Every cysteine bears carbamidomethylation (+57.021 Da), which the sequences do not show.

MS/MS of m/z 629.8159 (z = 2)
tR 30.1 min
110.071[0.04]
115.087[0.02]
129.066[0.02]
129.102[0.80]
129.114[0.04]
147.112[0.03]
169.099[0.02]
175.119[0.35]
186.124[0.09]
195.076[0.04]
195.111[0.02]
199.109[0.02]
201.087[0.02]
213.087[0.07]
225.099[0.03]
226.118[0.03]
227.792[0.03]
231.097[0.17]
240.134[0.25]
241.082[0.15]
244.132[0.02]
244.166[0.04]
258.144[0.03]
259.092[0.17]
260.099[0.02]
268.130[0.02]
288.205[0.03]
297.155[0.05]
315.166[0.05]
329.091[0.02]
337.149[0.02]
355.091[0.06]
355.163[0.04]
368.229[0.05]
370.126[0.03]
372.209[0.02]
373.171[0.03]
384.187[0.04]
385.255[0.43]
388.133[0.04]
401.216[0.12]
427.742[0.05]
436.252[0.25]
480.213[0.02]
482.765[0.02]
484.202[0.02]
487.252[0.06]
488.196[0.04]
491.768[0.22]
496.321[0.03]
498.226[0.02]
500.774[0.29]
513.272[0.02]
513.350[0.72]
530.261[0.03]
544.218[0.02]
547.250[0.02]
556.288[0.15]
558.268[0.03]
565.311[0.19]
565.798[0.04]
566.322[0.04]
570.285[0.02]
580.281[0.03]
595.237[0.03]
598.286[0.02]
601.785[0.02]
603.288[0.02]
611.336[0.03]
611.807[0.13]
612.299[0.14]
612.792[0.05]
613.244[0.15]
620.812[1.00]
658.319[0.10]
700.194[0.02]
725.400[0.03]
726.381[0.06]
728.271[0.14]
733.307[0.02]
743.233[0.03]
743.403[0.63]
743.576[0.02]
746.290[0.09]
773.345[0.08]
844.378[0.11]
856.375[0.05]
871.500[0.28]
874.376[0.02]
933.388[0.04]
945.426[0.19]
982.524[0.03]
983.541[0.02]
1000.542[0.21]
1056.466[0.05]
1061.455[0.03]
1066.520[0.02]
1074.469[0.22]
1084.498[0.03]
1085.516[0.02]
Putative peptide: EEEKDDKPIR
Match probability: 0.99
Also possible: none
Mods: none | Formula: C52H87N15O21 | Theoretical neutral mass: 1257.6201 Da | Precursor mass error: -2.3 ppm | Intensity explained: 62% | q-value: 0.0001 | Protein: 26S proteasome regulatory subunit 7 (Psmc2, P46471) | Measured neutral mass: 1257.617 Da | Residues whose order the peaks leave open: none
Peaks accounted for:
  129.114 imm R
  175.119 y1
  231.097 a2
  240.134 int(EK-H2O)
  241.082 b2-H2O
  258.144 int(EK)
  259.092 b2
  288.205 y2
  355.163 int(EKD-H2O)
  368.229 y3-NH3
  370.126 b3-H2O
  372.209 y6²⁺
  373.171 int(EKD)
  385.255 y3
  388.133 b3
  427.742 y7-NH3²⁺
  436.252 y7²⁺
  488.196 int(EKDD)
  491.768 y8-H2O²⁺
  496.321 y4-NH3
  500.774 y8²⁺
  513.350 y4
  556.288 y9-H2O²⁺
  613.244 b5-H2O
  620.812 precursor-H2O²⁺
  725.400 y6-H2O
  726.381 y6-NH3
  728.271 b6-H2O
  743.403 y6
  746.290 b6
  856.375 b7-H2O
  871.500 y7
  874.376 b7
  982.524 y8-H2O
  1000.542 y8
Probable second peptide in the scan: GKETADQEPER, 2+, precursor 630.30. Ions: b2 186.124, b3 315.166, y3 401.216, b5 487.252, y5 658.319, y6 773.345, y7 844.378, y8 945.426, y9 1074.469

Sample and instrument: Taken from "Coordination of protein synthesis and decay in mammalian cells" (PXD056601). The sample derives from Mus musculus. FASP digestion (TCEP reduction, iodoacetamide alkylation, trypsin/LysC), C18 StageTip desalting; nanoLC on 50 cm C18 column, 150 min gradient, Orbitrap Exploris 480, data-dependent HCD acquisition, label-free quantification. Cleavage enzyme: trypsin. Note that the data were acquired on Orbitrap Exploris 480 with HCD fragmentation.